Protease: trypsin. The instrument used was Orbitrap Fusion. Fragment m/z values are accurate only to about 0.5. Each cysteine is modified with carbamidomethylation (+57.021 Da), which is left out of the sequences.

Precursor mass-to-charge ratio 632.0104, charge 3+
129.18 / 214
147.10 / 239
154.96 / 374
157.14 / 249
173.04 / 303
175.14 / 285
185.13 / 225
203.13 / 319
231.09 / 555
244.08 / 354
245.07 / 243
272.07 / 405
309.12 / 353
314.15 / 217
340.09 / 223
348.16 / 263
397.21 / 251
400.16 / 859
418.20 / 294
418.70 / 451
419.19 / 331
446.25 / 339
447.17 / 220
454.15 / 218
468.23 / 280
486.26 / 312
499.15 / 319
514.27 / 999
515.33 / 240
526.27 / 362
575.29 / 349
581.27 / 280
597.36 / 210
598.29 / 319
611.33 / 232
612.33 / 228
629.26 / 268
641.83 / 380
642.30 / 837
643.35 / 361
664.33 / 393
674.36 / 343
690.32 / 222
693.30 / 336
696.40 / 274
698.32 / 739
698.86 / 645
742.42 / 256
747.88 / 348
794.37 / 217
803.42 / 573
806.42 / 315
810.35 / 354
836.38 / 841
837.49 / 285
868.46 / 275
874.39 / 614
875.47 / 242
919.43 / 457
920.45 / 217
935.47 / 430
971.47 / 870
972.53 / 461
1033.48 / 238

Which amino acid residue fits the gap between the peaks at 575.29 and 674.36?
Subtraction gives 99.07, which matches the residue mass of valine (V) (99.07).

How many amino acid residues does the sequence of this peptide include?
Residues: 18.

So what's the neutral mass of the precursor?
1893.009 Da, where the mass equals 3 times (m/z − 1.00728).

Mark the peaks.
147.10 -> y1+, 397.21 -> b4+, 446.25 -> y4+, 486.26 -> y9++, 575.29 -> y5+, 597.36 -> b6+, 611.33 -> b12++, 674.36 -> y6+, 693.30 -> y13++, 696.40 -> b7+, 803.42 -> y7+, 810.35 -> b8+ or b16++, 874.39 -> y8+, 875.47 -> y8+ M+1, 971.47 -> y9+, 972.53 -> y9+ M+1

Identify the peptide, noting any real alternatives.
1. TPPTISVNLPAEVEIGEK (0.99)

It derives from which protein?
Nuclear transport factor 2 family protein (Tery_0206, Q119X9), residues 164 to 181.

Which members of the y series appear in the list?
y1, y4, y5, y6, y7, y8, y9 and y13.

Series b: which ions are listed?
b4, b6, b7 and b12.